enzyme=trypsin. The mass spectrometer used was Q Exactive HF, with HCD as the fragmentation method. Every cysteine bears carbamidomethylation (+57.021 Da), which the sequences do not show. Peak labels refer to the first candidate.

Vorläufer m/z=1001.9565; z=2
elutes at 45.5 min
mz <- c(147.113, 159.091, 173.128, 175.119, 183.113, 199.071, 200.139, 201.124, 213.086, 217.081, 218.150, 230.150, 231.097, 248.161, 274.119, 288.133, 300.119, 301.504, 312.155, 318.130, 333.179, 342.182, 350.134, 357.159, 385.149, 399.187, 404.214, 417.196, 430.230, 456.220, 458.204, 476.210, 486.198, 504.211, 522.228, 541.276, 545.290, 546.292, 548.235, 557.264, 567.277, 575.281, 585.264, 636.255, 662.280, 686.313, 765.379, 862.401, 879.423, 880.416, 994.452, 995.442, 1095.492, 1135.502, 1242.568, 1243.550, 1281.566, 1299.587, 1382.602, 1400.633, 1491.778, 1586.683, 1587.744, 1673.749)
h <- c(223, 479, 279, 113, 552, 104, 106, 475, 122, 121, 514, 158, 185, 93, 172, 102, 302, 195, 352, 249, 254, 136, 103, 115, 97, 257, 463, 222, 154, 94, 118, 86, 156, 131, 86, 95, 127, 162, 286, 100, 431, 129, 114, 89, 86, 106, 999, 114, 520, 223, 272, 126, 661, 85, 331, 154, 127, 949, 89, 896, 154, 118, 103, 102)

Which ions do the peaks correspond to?
147.113: y1 +K
218.150: y2 +A
333.179: y3 +D
404.214: y4 +A
567.277: y5 +Y
765.379: y7 +PT
879.423: y8 +N
994.452: y9 +D
1095.492: y10 +T
1242.568: y11 +F
1299.587: y12 +G
1400.633: y13 +T
1673.749: y15 +SW
201.124: b2 +VT
417.196: b4 +ES
200.139: y2-18
862.401: y8-17
1281.566: y12-18
183.113: b2-18
312.155: b3-18
399.187: b4-18
585.264: b5-18
686.313: b6-18
173.128: a2
199.071: internal-ES-18
213.086: internal-TE-18
217.081: internal-ES
231.097: internal-TE
274.119: internal-SW
288.133: internal-WT
300.119: internal-TES-18
318.130: internal-TES
350.134: internal-YAD
504.211: internal-TESW
548.235: internal-PTYAD
159.091: W immonium

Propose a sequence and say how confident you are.
1. VTESWTGFTDNPTYADAK 99%

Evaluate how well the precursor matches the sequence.
Calculated m/z: 1001.9551; error: +1.4 ppm.

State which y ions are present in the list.
y1, y2, y3, y4, y5, y7, y8, y9, y10, y11, y12, y13 and y15.